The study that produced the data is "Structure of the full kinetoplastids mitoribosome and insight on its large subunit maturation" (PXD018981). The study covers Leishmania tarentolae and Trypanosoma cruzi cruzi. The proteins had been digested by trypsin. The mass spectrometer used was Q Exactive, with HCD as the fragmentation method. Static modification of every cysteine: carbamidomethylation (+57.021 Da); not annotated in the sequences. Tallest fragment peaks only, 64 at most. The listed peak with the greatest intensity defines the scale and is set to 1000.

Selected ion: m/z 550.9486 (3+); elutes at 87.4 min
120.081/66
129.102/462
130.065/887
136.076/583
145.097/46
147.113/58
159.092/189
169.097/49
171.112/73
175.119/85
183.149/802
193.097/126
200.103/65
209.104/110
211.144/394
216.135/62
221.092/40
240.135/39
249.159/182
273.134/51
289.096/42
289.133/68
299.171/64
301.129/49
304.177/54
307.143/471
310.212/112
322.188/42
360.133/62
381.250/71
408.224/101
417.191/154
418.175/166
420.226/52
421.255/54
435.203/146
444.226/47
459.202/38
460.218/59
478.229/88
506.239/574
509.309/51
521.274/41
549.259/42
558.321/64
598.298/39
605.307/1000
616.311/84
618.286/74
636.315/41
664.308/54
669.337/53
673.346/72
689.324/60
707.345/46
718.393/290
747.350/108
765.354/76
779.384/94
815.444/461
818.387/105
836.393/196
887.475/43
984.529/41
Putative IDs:
#1 GYKEWTAPIVAQCK, probability 99%
Theoretical neutral mass: 1649.8236 Da
Share of listed intensity explained: 75%
Bonds covered: 11 of 13
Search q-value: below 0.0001
Source protein: Uncharacterized protein (LtaPh_3538400, A0A640KV72)
Species: Leishmania tarentolae
Order not fixed by the main ion series: G1-Y2, K3-E4
Labelled peaks: 147.11 y1 +K; 307.14 y2 +C; 435.20 y3 +Q; 506.24 y4 +A; 605.31 y5 +V; 718.39 y6 +I; 815.44 y7 +P; 408.22 y7^2; 221.09 b2 +GY; 478.23 b4 +KE; 664.31 b5 +W; 765.35 b6 +T; 836.39 b7 +A; 129.10 y1-H2O; 289.13 y2-H2O; 417.19 y3-H2O; 418.18 y3-NH3; 460.22 b4-H2O; 747.35 b6-H2O; 818.39 b7-H2O; 193.10 a2; 636.32 a5; 169.10 AP internal; 171.11 VA internal; 183.15 PI-CO internal; 200.10 AQ internal; 211.14 PI internal; 289.10 QC internal; 299.17 VAQ internal; 310.21 PIV internal; 360.13 AQC internal; 381.25 APIV internal; 444.23 KEW internal; 459.20 VAQC internal; 509.31 PIVAQ internal; 136.08 Imm-Y; 159.09 Imm-W
Likely interfering peptide: TPHYVAPTLDHFVR (3+, m/z 551.62): 175.12 y1; 421.26 y3; 598.30 b5; 669.34 b6; 673.35 y5; 887.48 y7; 984.53 y8